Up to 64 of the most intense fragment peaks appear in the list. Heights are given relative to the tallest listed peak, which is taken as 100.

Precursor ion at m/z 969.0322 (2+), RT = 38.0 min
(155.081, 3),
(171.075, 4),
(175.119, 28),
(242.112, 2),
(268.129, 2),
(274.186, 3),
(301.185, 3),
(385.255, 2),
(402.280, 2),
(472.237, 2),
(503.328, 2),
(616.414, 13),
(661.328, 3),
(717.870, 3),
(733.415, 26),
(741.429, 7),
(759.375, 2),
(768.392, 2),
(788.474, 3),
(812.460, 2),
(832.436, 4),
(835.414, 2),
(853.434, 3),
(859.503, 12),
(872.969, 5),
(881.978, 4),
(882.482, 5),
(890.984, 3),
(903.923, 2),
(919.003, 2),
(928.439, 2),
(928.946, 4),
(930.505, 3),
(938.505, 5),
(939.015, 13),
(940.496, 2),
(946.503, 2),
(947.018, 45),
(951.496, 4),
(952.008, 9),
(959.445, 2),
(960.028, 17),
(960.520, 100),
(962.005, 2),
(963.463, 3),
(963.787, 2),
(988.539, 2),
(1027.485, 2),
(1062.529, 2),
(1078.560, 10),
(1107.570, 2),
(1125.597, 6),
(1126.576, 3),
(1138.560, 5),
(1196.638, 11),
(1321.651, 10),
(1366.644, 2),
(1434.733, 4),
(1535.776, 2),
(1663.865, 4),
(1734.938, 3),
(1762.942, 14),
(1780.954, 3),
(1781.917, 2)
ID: TLQELRAHENEITKVR
Confidence in the match: almost certain, 99%
Calculated mass: 1936.0490 Da | Error: +0.4 ppm | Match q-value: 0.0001 | Observed mass: 1936.050 Da | Residues the ladder does not order: T1-E4, L5-R6, N10-E11
Peak labels: y1 +R at 175.12 | y2 +V at 274.19 | y3 +K at 402.28 | y4 +T at 503.33 | y5 +I at 616.41 | y7 +NE at 859.50 | y8 +E at 988.54 | y9 +H at 1125.60 | y10 +A at 1196.64 | y12(2+) +LR at 733.42 | b4 at 472.24 | b6 +LR at 741.43 | b7 +A at 812.46 | b9 +HE at 1078.56 | b11 +NE at 1321.65 | b11(2+) at 661.33 | b12 +I at 1434.73 | b12(2+) at 717.87 | b13 +T at 1535.78 | b13(2+) at 768.39 | b14 +K at 1663.87 | b14(2+) at 832.44 | b15 +V at 1762.94 | b15(2+) at 881.98 | y3-NH3 at 385.26 | b15-H2O(2+) at 872.97 | a15 at 1734.94 | prec-H2O(2+) at 960.03 | prec-NH3(2+) at 960.52 | b15(2+) 13C at 882.48

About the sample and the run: Sample: Homo sapiens. Recorded for this sample: material: healthy skin; clinical group: healthy volunteer. Enzymatic digestion was performed using trypsin. Mass spectrometer: Q Exactive. Fragmentation method: HCD.